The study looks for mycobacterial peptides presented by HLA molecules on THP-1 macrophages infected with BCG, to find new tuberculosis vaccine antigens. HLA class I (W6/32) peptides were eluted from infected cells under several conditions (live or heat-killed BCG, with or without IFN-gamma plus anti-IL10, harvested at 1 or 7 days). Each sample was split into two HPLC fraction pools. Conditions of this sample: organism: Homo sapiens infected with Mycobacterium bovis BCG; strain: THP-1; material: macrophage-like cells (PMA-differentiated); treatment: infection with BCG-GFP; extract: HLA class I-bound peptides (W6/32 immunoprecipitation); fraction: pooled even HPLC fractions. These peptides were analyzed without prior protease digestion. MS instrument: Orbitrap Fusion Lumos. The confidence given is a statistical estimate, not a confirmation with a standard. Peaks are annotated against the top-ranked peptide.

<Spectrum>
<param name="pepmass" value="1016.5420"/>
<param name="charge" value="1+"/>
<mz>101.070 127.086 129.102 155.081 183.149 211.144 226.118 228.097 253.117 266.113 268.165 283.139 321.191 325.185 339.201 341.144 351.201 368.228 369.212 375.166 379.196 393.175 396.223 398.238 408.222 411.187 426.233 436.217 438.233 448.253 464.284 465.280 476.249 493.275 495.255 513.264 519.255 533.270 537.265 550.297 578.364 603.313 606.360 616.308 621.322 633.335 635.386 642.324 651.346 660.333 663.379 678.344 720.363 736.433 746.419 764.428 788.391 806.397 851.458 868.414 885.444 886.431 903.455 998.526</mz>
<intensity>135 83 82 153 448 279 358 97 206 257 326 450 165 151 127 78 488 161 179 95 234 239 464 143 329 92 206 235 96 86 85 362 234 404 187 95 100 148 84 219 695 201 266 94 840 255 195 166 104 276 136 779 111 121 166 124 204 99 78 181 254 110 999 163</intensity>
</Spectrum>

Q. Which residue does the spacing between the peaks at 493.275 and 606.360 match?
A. The peaks are 113.085 apart, matching leucine or isoleucine (L/I) with residue mass 113.084.

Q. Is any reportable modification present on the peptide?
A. No modification to report.

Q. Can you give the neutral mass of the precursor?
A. That works out to 1015.535 Da: (m/z − 1.00728) × 1.

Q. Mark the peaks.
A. 101.070 immonium Q, 127.086 GP-28 internal, 155.081 GP internal, 183.149 a2, 211.144 b2, 226.118 PQ internal, 253.117 y2, 268.165 GPL internal, 283.139 PQG internal, 325.185 GPLG internal, 339.201 b3, 368.228 a4, 369.212 PLGT internal, 393.175 y4-18, 396.223 b4, 411.187 y4, 465.280 a5, 476.249 b5-17, 493.275 b5, 550.297 PQGPLG internal, 578.364 a6, 603.313 y6-18, 606.360 b6, 621.322 y6, 635.386 a7, 660.333 y7-18, 663.379 b7, 678.344 y7, 736.433 a8, 746.419 b8-18, 764.428 b8, 788.391 y8-18, 806.397 y8, 851.458 b9, 885.444 y9-18, 886.431 y9-17, 903.455 y9, 998.526 p-18

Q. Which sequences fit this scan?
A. LPQGPLGTSF [99%]

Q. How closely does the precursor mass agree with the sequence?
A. Calculated m/z 1016.5411 implies an error of +0.9 ppm.

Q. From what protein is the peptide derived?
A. Thioredoxin-interacting protein (TXNIP, Q9H3M7, Homo sapiens), residues 105 to 114.

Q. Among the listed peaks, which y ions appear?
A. y2, y4, y6, y7, y8 and y9.